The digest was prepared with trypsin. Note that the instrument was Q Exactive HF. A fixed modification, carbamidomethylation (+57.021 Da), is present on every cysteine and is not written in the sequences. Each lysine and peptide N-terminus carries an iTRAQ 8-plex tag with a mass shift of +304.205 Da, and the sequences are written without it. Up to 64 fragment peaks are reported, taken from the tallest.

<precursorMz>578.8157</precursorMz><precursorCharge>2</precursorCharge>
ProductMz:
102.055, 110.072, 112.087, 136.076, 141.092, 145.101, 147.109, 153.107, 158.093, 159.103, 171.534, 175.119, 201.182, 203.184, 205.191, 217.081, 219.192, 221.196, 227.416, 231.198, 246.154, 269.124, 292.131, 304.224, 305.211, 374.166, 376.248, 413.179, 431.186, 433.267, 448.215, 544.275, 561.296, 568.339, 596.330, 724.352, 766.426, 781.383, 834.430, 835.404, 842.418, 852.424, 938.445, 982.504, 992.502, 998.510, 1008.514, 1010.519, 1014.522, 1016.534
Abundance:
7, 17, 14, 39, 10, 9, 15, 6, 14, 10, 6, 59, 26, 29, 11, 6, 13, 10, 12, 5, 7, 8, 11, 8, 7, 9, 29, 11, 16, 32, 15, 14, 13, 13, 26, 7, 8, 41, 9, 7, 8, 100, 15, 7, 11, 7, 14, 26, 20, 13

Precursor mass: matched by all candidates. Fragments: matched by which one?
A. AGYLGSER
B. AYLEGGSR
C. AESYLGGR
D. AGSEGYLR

AGYLGSER, labeled A.

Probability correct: 99%
What each peak is: 102.055 is Imm-E, 112.087 is Imm-R-NH3, 136.076 is Imm-Y, 158.093 is y1-NH3, 175.119 is y1, 217.081 is internal SE, 305.211 is intact tag, 374.166 is y3-NH3, 376.248 is b1, 431.186 is y4-NH3, 433.267 is b2, 448.215 is y4, 544.275 is y5-NH3, 561.296 is y5, 568.339 is a3, 596.330 is b3, 724.352 is y6, 766.426 is b5, 781.383 is y7, 982.504 is b7